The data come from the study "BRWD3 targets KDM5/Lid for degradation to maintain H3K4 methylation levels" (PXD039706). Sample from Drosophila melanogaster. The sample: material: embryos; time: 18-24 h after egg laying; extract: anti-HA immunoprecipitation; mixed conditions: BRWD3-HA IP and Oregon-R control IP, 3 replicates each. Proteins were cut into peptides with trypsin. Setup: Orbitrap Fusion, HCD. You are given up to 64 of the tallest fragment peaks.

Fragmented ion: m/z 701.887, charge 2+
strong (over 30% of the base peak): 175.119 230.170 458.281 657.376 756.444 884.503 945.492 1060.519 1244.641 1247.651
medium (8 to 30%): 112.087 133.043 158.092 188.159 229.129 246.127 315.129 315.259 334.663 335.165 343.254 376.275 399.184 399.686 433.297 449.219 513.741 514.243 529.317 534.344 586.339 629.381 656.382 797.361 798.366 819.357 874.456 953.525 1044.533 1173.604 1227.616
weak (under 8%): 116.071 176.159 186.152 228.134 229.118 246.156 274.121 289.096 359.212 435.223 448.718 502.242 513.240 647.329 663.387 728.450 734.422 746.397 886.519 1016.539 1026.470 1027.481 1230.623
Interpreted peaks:
175.119 → y(1) +R
246.156 → y(2) +A
647.329 → y(5) +QC(cam)L
746.397 → y(6) +V
874.456 → y(8) +GA
945.492 → y(9) +A
1060.519 → y(10) +D
343.254 → b(1) +(tmt)-L
458.281 → b(2) +D
529.317 → b(3) +A
586.339 → b(4) +G
657.376 → b(5) +A
756.444 → b(6) +V
884.503 → b(7) +Q
1044.533 → b(8) +C(cam)
158.092 → y(1)-NH3
229.129 → y(2)-NH3
502.242 → y(4)-NH3
315.259 → a(1)
629.381 → a(5)
728.450 → a(6)
1016.539 → a(8)
228.134 → int(VQ)
246.127 → int(C(cam)L-CO)
274.121 → int(C(cam)L)
289.096 → int(QC(cam))
315.129 → int(DAGA)
112.087 → immonium R-NH3
133.043 → immonium C(cam)
230.170 → whole tag
Candidate peptides:
* (tmt)-LDAGAVQC(cam)LAR, 0.99
Mods: a TMT 6/10/11-plex tag on the N-terminus and carbamidomethylation on C8 | Calculated monoisotopic mass: 1401.7601 Da | Matched intensity: 62% | Protein: Titin (sls, Q9I7U4) | Residues: 438-448 | Measured neutral mass: 1401.759 Da